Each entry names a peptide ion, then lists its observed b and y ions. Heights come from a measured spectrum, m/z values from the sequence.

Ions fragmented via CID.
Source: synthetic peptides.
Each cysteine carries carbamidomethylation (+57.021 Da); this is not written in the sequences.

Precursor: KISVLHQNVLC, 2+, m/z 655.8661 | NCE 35
242.186; 1 <b2>
271.189; 1 <b5++>
292.133; 18 <y2>
329.218; 1 <b3>
391.201; 1 <y3>
403.748; 1 <b7++>
428.287; 4 <b4>
442.226; 1 <y7++>
460.769; 5 <b8++>
491.761; 1 <y8++>
505.244; 2 <y4>
510.303; 21 <b9++>
541.371; 9 <b5>
566.846; 100 <b10++>
591.819; 1 <y10++>
633.302; 9 <y5>
678.430; 13 <b6>
770.361; 17 <y6>
806.488; 8 <b7>
883.445; 9 <y7>
920.531; 5 <b8>
982.514; 3 <y8>
1019.600; 32 <b9>
1069.546; 12 <y9>
1132.684; 28 <b10>
1182.630; 5 <y10>

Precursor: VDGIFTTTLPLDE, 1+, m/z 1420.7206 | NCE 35
473.224; 14 <y4>
532.277; 1 <b5>
586.308; 9 <y5>
633.324; 1 <b6>
687.356; 3 <y6>
734.372; 8 <b7>
788.404; 6 <y7>
835.420; 9 <b8>
889.451; 9 <y8>
948.504; 100 <b9>
1036.520; 9 <y9>
1045.556; 2 <b10>
1149.604; 1 <y10>
1158.641; 6 <b11>
1206.625; 3 <y11>
1273.667; 18 <b12>
1321.652; 1 <y12>

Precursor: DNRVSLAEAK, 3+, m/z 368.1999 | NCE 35
147.113; 6 <y1>
174.100; 1 <y3++>
193.593; 5 <b3++>
209.618; 9 <y4++>
218.150; 16 <y2>
230.077; 5 <b2>
243.127; 16 <b4++>
266.160; 30 <y5++>
286.643; 39 <b5++>
309.676; 18 <y6++>
343.185; 33 <b6++>
347.193; 37 <y3>
378.704; 11 <b7++>
386.178; 23 <b3>
418.230; 100 <y4>
437.261; 25 <y8++>
443.225; 17 <b8++>
478.743; 5 <b9++>
485.247; 28 <b4>
494.283; 9 <y9++>
531.314; 48 <y5>
572.279; 20 <b5>
618.346; 40 <y6>
685.363; 7 <b6>
717.414; 1 <y7>
756.400; 1 <b7>

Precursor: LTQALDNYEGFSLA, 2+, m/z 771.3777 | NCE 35
290.171; 17 <y3>
343.198; 3 <b3>
414.235; 7 <b4>
437.239; 3 <y4>
494.261; 20 <y5>
527.319; 30 <b5>
623.304; 25 <y6>
642.346; 23 <b6>
756.389; 27 <b7>
786.367; 16 <y7>
900.410; 27 <y8>
919.452; 25 <b8>
1015.437; 45 <y9>
1048.495; 45 <b9>
1105.516; 12 <b10>
1128.521; 12 <y10>
1199.558; 9 <y11>
1252.584; 100 <b11>
1327.616; 1 <y12>
1339.616; 32 <b12>
1428.664; 1 <y13>
1452.701; 1 <b13>

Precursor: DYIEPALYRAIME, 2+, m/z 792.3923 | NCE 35
279.098; 36 <b2>
279.101; 36 <y2>
391.697; 1 <y6++>
392.182; 18 <b3>
392.185; 18 <y3>
448.239; 1 <y7++>
463.222; 3 <y4>
521.224; 23 <b4>
532.284; 13 <y9++>
561.285; 2 <b9++>
596.803; 16 <b10++>
596.805; 16 <y10++>
618.277; 5 <b5>
619.323; 13 <y5>
653.346; 27 <b11++>
653.347; 27 <y11++>
689.314; 7 <b6>
718.866; 100 <b12++>
734.879; 8 <y12++>
782.387; 21 <y6>
802.398; 8 <b7>
895.471; 5 <y7>
965.461; 11 <b8>
966.508; 9 <y8>
1063.560; 87 <y9>
1121.563; 7 <b9>
1192.600; 24 <b10>
1192.603; 24 <y10>
1305.684; 51 <b11>
1305.687; 51 <y11>
1436.724; 2 <b12>

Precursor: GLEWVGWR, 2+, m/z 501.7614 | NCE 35
171.113; 15 <b2>
175.119; 7 <y1>
259.148; 1 <y4++>
300.155; 13 <b3>
352.187; 1 <y5++>
361.198; 16 <y2>
416.709; 35 <y6++>
418.220; 100 <y3>
473.251; 2 <y7++>
486.235; 26 <b4>
517.288; 43 <y4>
585.303; 71 <b5>
642.325; 15 <b6>
703.367; 64 <y5>
828.404; 10 <b7>
832.410; 33 <y6>

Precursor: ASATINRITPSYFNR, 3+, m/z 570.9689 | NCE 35
175.119; 1 <y1>
230.114; 1 <b3>
289.162; 1 <y2>
300.150; 1 <y4++>
331.161; 4 <b4>
357.698; 4 <b7++>
392.193; 66 <y6++>
414.240; 14 <b8++>
436.230; 9 <y3>
442.717; 19 <y7++>
444.245; 4 <b5>
464.764; 57 <b9++>
499.259; 2 <y8++>
513.291; 6 <b10++>
556.807; 16 <b11++>
577.309; 1 <y9++>
599.294; 7 <y4>
634.331; 30 <y10++>
638.338; 5 <b12++>
686.326; 6 <y5>
690.873; 12 <y11++>
711.872; 1 <b13++>
714.389; 5 <b7>
741.397; 32 <y12++>
776.915; 37 <y13++>
783.378; 100 <y6>
820.431; 3 <y14++>
827.473; 9 <b8>
884.426; 15 <y7>
928.521; 28 <b9>
997.510; 1 <y8>
1025.574; 1 <b10>
1112.606; 1 <b11>

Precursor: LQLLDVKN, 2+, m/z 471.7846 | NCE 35
133.061; 1 <y1>
238.129; 1 <y4++>
242.150; 59 <b2>
261.156; 10 <y2>
351.213; 1 <y6++>
355.234; 24 <b3>
360.224; 22 <y3>
405.758; 6 <b7++>
415.243; 4 <y7++>
468.318; 1 <b4>
475.251; 1 <y4>
583.345; 15 <b5>
588.335; 32 <y5>
682.413; 13 <b6>
701.419; 100 <y6>
810.508; 8 <b7>
829.478; 2 <y7>

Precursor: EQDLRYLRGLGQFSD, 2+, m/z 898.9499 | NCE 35
258.108; 1 <b2>
368.145; 1 <y3>
373.135; 1 <b3>
440.220; 1 <y8++>
486.219; 1 <b4>
496.204; 1 <y4>
537.788; 1 <b8++>
553.225; 1 <y5>
566.299; 1 <b9++>
578.293; 1 <y10++>
622.841; 1 <b10++>
642.321; 2 <b5>
651.352; 1 <b11++>
656.344; 3 <y11++>
666.309; 1 <y6>
712.886; 100 <y12++>
715.381; 2 <b12++>
723.331; 2 <y7>
770.399; 5 <y13++>
788.915; 2 <b13++>
805.384; 1 <b6>
832.431; 16 <b14++>
834.429; 17 <y14++>
879.432; 3 <y8>
918.468; 1 <b7>
992.516; 2 <y9>
1074.569; 2 <b8>
1131.591; 1 <b9>
1155.579; 6 <y10>
1244.675; 1 <b10>
1301.696; 1 <b11>
1311.680; 1 <y11>
1424.765; 1 <y12>
1429.755; 1 <b12>
1667.850; 1 <y14>

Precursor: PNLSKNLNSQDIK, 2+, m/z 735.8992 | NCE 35
212.103; 10 <b2>
260.197; 42 <y2>
325.187; 24 <b3>
352.682; 1 <y6++>
375.224; 10 <y3>
384.224; 4 <b7++>
409.224; 1 <y7++>
412.219; 19 <b4>
441.246; 1 <b8++>
466.246; 1 <y8++>
503.282; 7 <y4>
530.293; 4 <y9++>
540.314; 25 <b5>
548.791; 2 <b10++>
573.809; 3 <y10++>
590.314; 30 <y5>
606.304; 43 <b11++>
630.351; 18 <y11++>
654.357; 27 <b6>
662.846; 18 <b12++>
687.373; 38 <y12++>
704.357; 49 <y6>
767.441; 20 <b7>
817.441; 27 <y7>
881.484; 17 <b8>
931.484; 88 <y8>
968.516; 4 <b9>
1059.579; 30 <y9>
1096.575; 11 <b10>
1146.611; 48 <y10>
1211.601; 100 <b11>
1259.695; 19 <y11>
1324.686; 15 <b12>
1373.738; 1 <y12>